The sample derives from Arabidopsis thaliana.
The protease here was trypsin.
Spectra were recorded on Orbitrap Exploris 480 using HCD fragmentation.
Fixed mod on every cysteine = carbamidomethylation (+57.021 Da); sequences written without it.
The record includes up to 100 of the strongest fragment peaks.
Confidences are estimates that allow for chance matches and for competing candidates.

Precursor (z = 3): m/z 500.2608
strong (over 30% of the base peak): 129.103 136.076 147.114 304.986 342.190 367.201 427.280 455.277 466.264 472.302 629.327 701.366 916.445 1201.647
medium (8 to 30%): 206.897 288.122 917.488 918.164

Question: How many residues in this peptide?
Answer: The peptide is 13 residues long.

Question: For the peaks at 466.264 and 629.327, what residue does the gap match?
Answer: The spacing of 163.063 matches tyrosine (Y), whose residue mass is 163.063.

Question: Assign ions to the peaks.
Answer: 129.10 is y(1)-H2O | 136.08 is imm(Y) | 147.11 is y(1) | 288.12 is int SEA | 342.19 is b(3) | 367.20 is y(3) | 427.28 is a(4) | 455.28 is b(4) | 466.26 is y(4) | 629.33 is y(5) | 916.45 is y(8)

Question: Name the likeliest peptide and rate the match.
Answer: RGQLQSEAYVGYK, 99%

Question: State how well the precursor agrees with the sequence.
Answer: Theoretical m/z = 500.2598, thus error = +2.0 ppm.

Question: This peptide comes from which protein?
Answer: F10B6.11 (Q9LQV9), residues 289 to 301 (other genes whose proteins hold it: 1).

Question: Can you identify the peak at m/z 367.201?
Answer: The ion at m/z 367.201 is y(3), corresponding to the last 3 residues (GYK), charge 1+.